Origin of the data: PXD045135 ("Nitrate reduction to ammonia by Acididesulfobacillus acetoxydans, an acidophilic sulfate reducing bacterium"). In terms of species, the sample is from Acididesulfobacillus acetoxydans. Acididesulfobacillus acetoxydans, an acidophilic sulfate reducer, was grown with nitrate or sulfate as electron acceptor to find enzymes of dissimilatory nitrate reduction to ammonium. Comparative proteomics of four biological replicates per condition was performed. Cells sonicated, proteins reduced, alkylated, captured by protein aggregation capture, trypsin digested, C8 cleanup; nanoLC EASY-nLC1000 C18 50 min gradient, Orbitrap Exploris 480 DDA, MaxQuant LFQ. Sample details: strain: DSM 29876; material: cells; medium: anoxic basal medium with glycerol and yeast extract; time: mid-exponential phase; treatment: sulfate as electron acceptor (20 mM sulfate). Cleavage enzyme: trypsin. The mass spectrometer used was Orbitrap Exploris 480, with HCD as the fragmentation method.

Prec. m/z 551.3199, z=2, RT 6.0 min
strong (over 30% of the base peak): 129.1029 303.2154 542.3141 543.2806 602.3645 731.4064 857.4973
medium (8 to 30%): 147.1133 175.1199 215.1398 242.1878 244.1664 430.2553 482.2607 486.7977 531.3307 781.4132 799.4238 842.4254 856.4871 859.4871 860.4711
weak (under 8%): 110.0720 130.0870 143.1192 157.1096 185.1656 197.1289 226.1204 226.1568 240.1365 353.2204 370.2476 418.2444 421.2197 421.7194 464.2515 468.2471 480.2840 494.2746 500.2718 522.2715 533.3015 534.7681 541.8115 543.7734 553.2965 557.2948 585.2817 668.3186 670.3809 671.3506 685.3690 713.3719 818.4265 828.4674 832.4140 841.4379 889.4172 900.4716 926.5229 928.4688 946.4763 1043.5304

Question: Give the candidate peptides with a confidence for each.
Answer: ELKEAIDKR - high, 99%

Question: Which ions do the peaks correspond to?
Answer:
- y1-H2O, 157.11
- y1, 175.12
- a2, 215.14
- int. LK, 242.19
- y2, 303.22
- b3-H2O, 353.22
- y3, 418.24
- y7^2, 430.26
- b4-H2O, 482.26
- y8^2, 486.80
- b4, 500.27
- y4, 531.33
- parent-H2O^2, 542.31
- b5-H2O, 553.30
- y5, 602.36
- y6, 731.41
- b7-H2O, 781.41
- b7, 799.42